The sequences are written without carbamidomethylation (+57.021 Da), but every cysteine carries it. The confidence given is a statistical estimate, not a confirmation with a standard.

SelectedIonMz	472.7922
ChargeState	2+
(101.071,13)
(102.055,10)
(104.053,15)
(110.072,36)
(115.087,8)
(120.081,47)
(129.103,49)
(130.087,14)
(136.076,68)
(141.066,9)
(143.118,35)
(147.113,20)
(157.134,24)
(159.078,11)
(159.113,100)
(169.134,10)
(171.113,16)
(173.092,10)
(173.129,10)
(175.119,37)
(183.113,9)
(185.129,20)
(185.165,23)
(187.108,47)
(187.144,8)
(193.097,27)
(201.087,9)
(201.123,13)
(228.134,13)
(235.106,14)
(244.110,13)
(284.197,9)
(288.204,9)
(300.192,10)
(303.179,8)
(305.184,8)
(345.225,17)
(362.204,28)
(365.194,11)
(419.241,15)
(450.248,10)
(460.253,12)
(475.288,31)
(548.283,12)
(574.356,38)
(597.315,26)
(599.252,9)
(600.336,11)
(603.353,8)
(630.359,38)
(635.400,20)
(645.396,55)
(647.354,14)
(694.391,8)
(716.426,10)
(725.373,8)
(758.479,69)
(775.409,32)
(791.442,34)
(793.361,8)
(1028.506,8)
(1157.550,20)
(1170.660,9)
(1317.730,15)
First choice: SVLAVIGGTK
Posterior probability: 99%
Modified residues: none | Elemental formula: C42H77N11O13 | Monoisotopic mass: 943.5702 Da | Precursor error: -0.4 ppm | Intensity explained: 36% | Bonds covered: 7 of 9 | Species: Trypanosoma brucei | Precursor neutral mass: 943.570 Da | Order taken from the database: S1-V2, G8-T9
Fragment matches:
129.103 → y1-H2O
130.087 → y1-NH3
147.113 → y1
159.113 → a2
187.108 → b2
228.134 → int(IGG)
284.197 → int(VLA)
300.192 → b3
305.184 → y3
362.204 → y4
475.288 → y5
574.356 → y6
645.396 → y7
758.479 → y8

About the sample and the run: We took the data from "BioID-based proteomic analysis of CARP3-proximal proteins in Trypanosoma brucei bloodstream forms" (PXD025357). Organism(s): Trypanosoma brucei. Recorded for this sample: material: cells; time: bloodstream form. The proteins underwent trypsin digestion. Measurements were performed with Q Exactive as the instrument. Where isotope peaks gave a fragment's charge, it was converted to its singly charged m/z.